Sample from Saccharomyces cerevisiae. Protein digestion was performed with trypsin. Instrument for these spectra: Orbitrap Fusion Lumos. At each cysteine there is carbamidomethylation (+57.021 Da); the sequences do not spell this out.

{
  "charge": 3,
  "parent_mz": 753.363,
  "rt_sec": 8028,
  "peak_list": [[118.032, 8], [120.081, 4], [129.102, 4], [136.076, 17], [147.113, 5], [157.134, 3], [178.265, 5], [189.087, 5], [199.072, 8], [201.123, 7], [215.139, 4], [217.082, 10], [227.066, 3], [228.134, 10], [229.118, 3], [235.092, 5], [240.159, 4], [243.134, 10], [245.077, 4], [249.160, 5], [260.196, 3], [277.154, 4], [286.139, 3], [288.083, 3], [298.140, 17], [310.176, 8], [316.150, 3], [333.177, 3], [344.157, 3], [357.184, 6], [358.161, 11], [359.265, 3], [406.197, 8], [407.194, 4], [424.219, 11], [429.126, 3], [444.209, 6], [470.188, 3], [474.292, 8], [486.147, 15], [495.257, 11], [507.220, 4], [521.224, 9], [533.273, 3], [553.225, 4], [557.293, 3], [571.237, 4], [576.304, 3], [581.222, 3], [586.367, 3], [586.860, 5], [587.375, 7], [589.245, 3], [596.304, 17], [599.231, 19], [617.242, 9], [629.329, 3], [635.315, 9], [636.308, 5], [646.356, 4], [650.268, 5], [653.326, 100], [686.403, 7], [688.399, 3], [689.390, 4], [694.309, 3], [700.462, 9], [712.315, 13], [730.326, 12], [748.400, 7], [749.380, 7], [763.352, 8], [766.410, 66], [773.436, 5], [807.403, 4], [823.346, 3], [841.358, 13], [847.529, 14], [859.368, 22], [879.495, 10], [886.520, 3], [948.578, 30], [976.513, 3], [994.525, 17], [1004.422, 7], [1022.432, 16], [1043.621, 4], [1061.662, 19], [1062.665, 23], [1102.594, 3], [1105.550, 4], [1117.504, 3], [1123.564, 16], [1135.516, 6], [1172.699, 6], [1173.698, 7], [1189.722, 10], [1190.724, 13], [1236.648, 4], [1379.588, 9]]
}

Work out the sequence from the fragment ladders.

The precursor's neutral mass is 2257.067 Da, given m/z 753.363 and charge 3+.

y ions in order from the C-terminus, measured from water plus a proton (19.018):
y1 147.113: +128.095 = K
y2 310.176: +163.063 = Y
y3 424.219: +114.043 = N
y4 495.257: +71.038 = A
y5 596.304: +101.047 = T
y6 653.326: +57.022 = G
y7 766.410: +113.084 = L/I
y8 879.495: +113.085 = L/I
y9 994.525: +115.030 = D
y10 1123.564: +129.039 = E
y11 1236.648: +113.084 = L/I
Difference between MH+ and the last y ion: 1021.43 = a stretch of undetermined residues

Beginning at a proton (1.007), read the b ions from the N-terminus:
b2 217.082: +216.075 = possibly D + T, or E + S
b? 617.242: +400.160 = a stretch of undetermined residues
b? 730.326: +113.084 = L/I
b? 859.368: +129.042 = E
b? 1022.432: +163.064 = Y
b? 1135.516: +113.084 = L/I
b? 1379.588: +244.072 = possibly D + E, or M(+15.99) + P

These singly charged ions give only part of the sequence: [216.075][400.160]LEYLEDLLGTANYK. Each L may be isoleucine.

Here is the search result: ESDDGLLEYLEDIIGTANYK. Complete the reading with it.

Gap 216.075 -> ES (216.075)
Gap 400.160 -> DDGL (400.159)
Whole peptide: calculated 2257.064 Da, measured 2257.067.

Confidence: near certain, 99%
Marked peaks: 147.113 y1, 310.176 y2, 424.219 y3, 495.257 y4, 596.304 y5, 653.326 y6, 766.410 y7, 879.495 y8, 994.525 y9, 1123.564 y10, 1236.648 y11, 217.082 b2, 617.242 b6, 730.326 b7, 859.368 b8, 1022.432 b9, 1135.516 b10, 1379.588 b12, 129.102 y1-H2O, 407.194 y3-NH3, 635.315 y6-H2O, 748.400 y7-H2O, 749.380 y7-NH3, 976.513 y9-H2O, 1105.550 y10-H2O, 199.072 b2-H2O, 429.126 b4-H2O, 486.147 b5-H2O, 599.231 b6-H2O, 712.315 b7-H2O, 841.358 b8-H2O, 1004.422 b9-H2O, 1117.504 b10-H2O, 189.087 a2, 589.245 a6, 201.123 DI-CO internal, 215.139 LE-CO internal, 227.066 ED-H2O internal, 229.118 DI internal, 243.134 LE internal, 245.077 ED internal, 249.160 YL-CO internal, 277.154 YL internal, 286.139 DGL internal, 288.083 DDG internal, 344.157 GTAN internal, 358.161 LED internal, 406.197 LEY internal, 521.224 YLED internal, 136.076 imm Y